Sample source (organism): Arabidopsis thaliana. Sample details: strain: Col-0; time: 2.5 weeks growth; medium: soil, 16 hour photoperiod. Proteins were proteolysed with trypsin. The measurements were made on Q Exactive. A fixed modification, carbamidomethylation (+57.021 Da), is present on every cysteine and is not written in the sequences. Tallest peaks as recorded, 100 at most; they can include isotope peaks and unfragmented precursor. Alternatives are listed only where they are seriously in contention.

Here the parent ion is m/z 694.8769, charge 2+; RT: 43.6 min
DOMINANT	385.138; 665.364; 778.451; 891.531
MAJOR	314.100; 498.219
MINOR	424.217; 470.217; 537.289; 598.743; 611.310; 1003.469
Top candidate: (pyro)-QSDAILLGAIGGYK - high, 90%
Elemental formula: C63H101N15O20 | Mass error: +3.2 ppm
Matched peaks:
ion	m/z
b3+	314.100
b4+	385.138
y4+	424.217
b5+	498.219
b6+	611.310
y7+	665.364
y8+	778.451
y9+	891.531